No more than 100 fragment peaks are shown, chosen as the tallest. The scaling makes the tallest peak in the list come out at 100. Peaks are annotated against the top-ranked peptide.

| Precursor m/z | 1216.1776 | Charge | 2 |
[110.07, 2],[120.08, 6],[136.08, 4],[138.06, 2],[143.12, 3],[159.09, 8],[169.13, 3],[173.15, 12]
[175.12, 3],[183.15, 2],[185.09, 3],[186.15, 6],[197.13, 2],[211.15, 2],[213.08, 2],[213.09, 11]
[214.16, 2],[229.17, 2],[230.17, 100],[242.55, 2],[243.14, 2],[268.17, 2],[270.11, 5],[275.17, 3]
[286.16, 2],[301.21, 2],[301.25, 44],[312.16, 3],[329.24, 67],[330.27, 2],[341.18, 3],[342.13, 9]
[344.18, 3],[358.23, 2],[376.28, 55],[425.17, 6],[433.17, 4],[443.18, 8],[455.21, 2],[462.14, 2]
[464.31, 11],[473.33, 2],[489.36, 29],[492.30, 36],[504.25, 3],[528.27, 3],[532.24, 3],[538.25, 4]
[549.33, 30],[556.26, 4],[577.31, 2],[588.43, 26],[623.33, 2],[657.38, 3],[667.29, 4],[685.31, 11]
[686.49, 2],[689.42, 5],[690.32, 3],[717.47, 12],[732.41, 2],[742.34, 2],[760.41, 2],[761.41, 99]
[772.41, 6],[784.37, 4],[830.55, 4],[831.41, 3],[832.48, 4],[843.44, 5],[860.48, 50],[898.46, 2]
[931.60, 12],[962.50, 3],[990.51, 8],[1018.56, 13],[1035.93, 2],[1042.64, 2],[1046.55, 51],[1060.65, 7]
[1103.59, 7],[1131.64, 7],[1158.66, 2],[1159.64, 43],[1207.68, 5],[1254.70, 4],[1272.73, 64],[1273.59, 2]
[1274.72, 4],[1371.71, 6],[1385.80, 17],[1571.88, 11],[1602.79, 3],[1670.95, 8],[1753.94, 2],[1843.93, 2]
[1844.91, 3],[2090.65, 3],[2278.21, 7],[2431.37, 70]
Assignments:
230.17,tag ion
761.41,b5
2431.37,precursor
329.24,b1
1272.73,y9
376.28,y1
1046.55,b7
860.48,b6
301.25,a1
1159.64,b8
492.30,b2
549.33,b3
489.36,y2
588.43,y3
1385.80,y10
1018.56,a7
717.47,y4
931.60,y6
1571.88,y11
464.31,a2
685.31,int(PDETLE)
213.09,int(PD)
342.13,int(PDE)
1670.95,y12
159.09,Imm-W
443.18,int(PDET)
1060.65,y7
1131.64,a8
1371.71,b10
1207.68,precursor-NH3(2+)
270.11,int(GPD)
832.48,a6
136.08,Imm-Y
433.17,int(YGPD)
830.55,y5
556.26,int(PDETL)
344.18,int(ETL)
312.16,int(PDV)
185.09,int(PD-CO)
1042.64,y7-H2O
1843.93,b14
183.15,int(LP-CO)
243.14,int(LE)
286.16,int(VW)
1158.66,y8-NH3
455.21,int(LPDE)
211.15,int(LP)
Leading candidate: [+229.1629]-VYGPDVWLPDETLEVLK[+229.1629]
Match confidence: 99%
Next best: none close
PTMs: a TMT 6/10/11-plex tag on the N-terminus and a TMT 6/10/11-plex tag on K17 | Formula: C109[13C]8H181N21[15N]2O32 | Precursor error: -1.9 ppm | Backbone bonds with an ion: 14 of 16 | From protein: Isocitrate dehydrogenase [NADP] (icd1, Q0K790) | Location: 77-93 | Protein's organism: Cupriavidus necator

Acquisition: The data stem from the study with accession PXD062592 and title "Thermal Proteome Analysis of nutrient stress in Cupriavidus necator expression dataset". The sample material stems from Cupriavidus necator H16. The sample: strain: H16; material: cells. Proteins were digested with trypsin. The spectra were recorded on Q Exactive. Processing: isotope clusters collapsed and converted to charge 1; other peaks left as measured.